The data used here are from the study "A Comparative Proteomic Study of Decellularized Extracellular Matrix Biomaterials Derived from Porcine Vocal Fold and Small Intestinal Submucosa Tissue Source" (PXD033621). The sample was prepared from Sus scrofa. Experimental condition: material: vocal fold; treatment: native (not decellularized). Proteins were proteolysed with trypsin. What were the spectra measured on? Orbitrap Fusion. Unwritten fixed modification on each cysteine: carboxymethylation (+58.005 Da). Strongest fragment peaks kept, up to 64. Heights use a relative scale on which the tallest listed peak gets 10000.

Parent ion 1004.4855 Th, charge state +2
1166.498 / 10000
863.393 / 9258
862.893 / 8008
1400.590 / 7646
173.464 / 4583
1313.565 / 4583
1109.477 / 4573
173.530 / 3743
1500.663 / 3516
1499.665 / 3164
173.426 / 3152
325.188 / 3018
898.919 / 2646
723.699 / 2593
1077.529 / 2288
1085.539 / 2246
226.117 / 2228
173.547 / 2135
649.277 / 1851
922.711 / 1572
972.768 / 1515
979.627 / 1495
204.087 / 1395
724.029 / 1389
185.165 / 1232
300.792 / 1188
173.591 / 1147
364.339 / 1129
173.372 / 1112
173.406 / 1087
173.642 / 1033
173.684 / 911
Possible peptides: {"VLAPQVSFGPEYASEEER": "fairly high, 90%"}
Modifications: none
Error: -1.0 ppm
Bond coverage: 7 of 17
Residues the ladder does not order: V1-A3, P4-Q5, P10-A13, S14-R18
Peaks accounted for: y5 (649.277), y9 (1109.477), y10 (1166.498), y11 (1313.565), y12 (1400.590), y13 (1499.665), y15 2+ (862.893), a2 (185.165), PQ internal (226.117), PQV internal (325.188), y15 2+ isotope (863.393), y13 isotope (1500.663)